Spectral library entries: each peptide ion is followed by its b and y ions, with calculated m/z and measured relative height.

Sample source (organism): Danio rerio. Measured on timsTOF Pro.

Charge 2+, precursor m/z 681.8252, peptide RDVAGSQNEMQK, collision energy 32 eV
272.1353; 63 (b2)
275.1714; 40 (y2)
371.2037; 24 (b3)
406.2119; 53 (y3)
442.2408; 31 (b4)
499.2623; 27 (b5)
535.2545; 38 (y4)
586.2944; 100 (b6)
714.3529; 83 (b7)
828.3959; 46 (b8)
864.3880; 40 (y7)
921.4095; 72 (y8)
957.4385; 62 (b9)
992.4466; 31 (y9)
1088.4789; 77 (b10)
1206.5419; 31 (y11)
1216.5375; 14 (b11)

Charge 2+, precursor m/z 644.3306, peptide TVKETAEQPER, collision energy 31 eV
304.1616; 73 (y2)
401.2143; 78 (y3)
458.2609; 100 (b4)
529.2729; 34 (y4)
559.3086; 67 (b5)
658.3155; 78 (y5)
729.3526; 39 (y6)
830.4003; 55 (y7)
887.4469; 15 (b8)
959.4429; 48 (y8)
1087.5378; 27 (y9)

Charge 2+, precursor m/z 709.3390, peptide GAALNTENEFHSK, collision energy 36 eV
234.1448; 54 (y2)
313.1870; 19 (b4)
371.2037; 91 (y3)
427.2299; 53 (b5)
518.2722; 100 (y4)
528.2776; 16 (b6)
761.3577; 75 (y6)
771.3632; 42 (b8)
890.4003; 26 (y7)
991.4479; 16 (y8)
1105.4908; 33 (y9)
1218.5750; 91 (y10)

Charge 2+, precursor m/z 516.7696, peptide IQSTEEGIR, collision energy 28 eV
242.1499; 39 (b2)
288.2030; 17 (y2)
329.1819; 42 (b3)
345.2245; 91 (y3)
474.2671; 35 (y4)
603.3097; 31 (y5)
688.3148; 20 (b6)
704.3574; 32 (y6)
745.3363; 26 (b7)
791.3893; 100 (y7)
858.4203; 31 (b8)
919.4479; 41 (y8)

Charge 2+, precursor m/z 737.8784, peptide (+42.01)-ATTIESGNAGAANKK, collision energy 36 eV
215.1026; 18 (b2)
275.2078; 39 (y2)
316.1503; 100 (b3)
389.2507; 22 (y3)
429.2344; 49 (b4)
460.2878; 37 (y4)
531.3250; 44 (y5)
558.2770; 41 (b5)
588.3464; 20 (y6)
645.3090; 12 (b6)
659.3835; 38 (y7)
773.4265; 37 (y8)
830.4479; 66 (y9)
887.4105; 12 (b9)
917.4799; 29 (y10)
944.4319; 12 (b10)
1046.5225; 25 (y11)
1086.5062; 5 (b12)
1159.6066; 26 (y12)
1260.6543; 7 (y13)

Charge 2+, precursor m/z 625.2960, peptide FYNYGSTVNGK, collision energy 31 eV
311.1390; 88 (b2)
318.1772; 68 (y3)
417.2456; 22 (y4)
425.1819; 58 (b3)
518.2933; 52 (y5)
605.3253; 40 (y6)
645.2667; 100 (b5)
662.3468; 92 (y7)
732.2988; 38 (b6)
825.4101; 22 (y8)
932.4149; 98 (b8)
939.4531; 84 (y9)